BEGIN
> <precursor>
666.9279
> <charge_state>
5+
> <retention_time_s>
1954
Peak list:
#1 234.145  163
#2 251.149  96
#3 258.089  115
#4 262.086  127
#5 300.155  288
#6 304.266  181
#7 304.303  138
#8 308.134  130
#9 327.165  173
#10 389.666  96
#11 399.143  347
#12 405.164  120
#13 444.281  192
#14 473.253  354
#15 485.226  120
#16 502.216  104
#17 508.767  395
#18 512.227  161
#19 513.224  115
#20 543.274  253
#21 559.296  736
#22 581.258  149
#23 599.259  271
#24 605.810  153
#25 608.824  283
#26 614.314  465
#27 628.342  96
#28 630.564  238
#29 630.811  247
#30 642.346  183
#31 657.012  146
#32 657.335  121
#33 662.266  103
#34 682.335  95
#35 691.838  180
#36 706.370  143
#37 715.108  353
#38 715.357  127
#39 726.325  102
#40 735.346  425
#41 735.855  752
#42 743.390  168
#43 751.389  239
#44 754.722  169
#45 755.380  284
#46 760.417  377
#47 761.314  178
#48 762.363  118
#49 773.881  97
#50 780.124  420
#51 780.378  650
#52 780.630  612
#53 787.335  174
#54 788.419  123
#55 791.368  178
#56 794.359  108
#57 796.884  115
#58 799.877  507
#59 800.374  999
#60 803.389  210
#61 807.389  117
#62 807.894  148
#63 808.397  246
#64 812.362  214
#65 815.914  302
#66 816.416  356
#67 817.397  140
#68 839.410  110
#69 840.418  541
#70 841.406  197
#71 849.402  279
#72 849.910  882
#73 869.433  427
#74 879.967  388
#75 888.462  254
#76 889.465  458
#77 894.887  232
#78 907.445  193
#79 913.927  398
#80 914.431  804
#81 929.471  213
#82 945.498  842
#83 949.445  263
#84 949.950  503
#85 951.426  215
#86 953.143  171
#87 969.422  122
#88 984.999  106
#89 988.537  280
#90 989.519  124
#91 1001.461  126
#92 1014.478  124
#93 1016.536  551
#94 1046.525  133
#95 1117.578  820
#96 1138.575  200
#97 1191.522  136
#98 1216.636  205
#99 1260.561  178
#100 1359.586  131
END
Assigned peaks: 234.15 = y2 +SK, 444.28 = y4 +PL, 760.42 = y6 +C(cam)R, 888.46 = y7 +Q, 945.50 = y8 +G, 473.25 = y8^2, 1016.54 = y9 +A, 508.77 = y9^2, 1117.58 = y10 +T, 559.30 = y10^2, 1216.64 = y11 +V, 608.82 = y11^2, 751.39 = y14^2 +GDI, 815.91 = y15^2 +E, 879.97 = y16^2 +K, 754.72 = y20^3, 840.42 = y22^3 +PC(cam), 869.43 = y23^3 +S, 812.36 = b7, 1001.46 = b17^2, 743.39 = y6-17, 807.39 = y15-17^2, 985.00 = y18-17^2, 794.36 = b7-18, 399.14 = int TC(cam)H, 502.22 = int GQC(cam)R, 512.23 = int TC(cam)HL, 807.89 = y15-17^2 iso1, 808.40 = y15-17^2 iso2, 816.42 = y15^2 iso1
Suggested sequence: NVTC(cam)HLSPC(cam)FEQVKEGDIVTAGQC(cam)RPLSK, probability 99%
Formula: C140H228N42O46S3 | Monoisotopic mass: 3329.5955 Da | Error: +2.3 ppm | Intensity explained: 35% | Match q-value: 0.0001 | Protein: Small ribosomal subunit protein uS17 (TGGT1_226970, A0A125YQR5) | Protein's organism: Toxoplasma gondii | Stretches of unproven order: N1-L6, P8-C9, F10-V13, G16-D17, C24-R25, P26-L27, S28-K29

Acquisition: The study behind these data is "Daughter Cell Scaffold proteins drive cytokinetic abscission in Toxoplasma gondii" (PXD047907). Sample organism: Toxoplasma gondii GT1. Conditions of this sample: material: tachyzoites. The sample was digested using trypsin. Acquired on Q Exactive.